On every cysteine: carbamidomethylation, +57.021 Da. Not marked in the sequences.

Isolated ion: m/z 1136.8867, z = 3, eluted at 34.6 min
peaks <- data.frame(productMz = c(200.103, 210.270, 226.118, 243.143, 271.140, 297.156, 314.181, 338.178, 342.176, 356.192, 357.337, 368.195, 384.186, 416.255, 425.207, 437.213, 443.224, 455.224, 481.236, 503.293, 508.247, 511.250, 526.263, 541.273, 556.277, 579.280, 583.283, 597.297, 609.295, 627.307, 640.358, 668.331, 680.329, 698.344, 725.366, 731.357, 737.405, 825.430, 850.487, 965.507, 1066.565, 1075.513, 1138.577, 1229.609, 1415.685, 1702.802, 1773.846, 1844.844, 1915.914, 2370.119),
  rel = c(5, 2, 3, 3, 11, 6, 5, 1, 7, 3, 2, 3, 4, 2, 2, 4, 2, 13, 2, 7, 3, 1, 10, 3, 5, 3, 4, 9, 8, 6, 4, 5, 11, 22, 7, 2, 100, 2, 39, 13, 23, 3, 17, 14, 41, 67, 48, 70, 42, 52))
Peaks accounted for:
416.26 y3
503.29 y4
640.36 y5
737.41 y6
850.49 y7
965.51 y8
1066.57 y9
1229.61 y10
1415.69 y12
1702.80 y15
1773.85 y16
1915.91 y18
2370.12 y24
200.10 b3
271.14 b4
342.18 b5
526.26 b7
597.30 b8
725.37 b10
243.14 y4-H2O²⁺
508.25 b7-H2O
579.28 b8-H2O
314.18 a5
384.19 internal PSAGA
455.22 internal PSAGAA
Ranking:
  GAAAAPSAGAATAAPSAGAAAAAGTEGEYTDIPHSQIR: secure
Mods: none
Elemental formula: C143H226N44O53
Precursor mass error: +1.2 ppm
Matched intensity: 74%
Backbone bonds with an ion: 19 of 37
From protein: Acetyltransferase component of pyruvate dehydrogenase complex (CHLRE_09g386735v5, A0A2K3DCF4)
Location: 358-395
Neutral mass: 3407.638 Da

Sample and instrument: The material is from Chlamydomonas reinhardtii. Sample details: material: cells, membrane-enriched pellet; treatment: control (UV-B blocked); time: 16 h; medium: High Salt Medium. The digestion used trypsin. Mass spectrometer used: Q Exactive HF.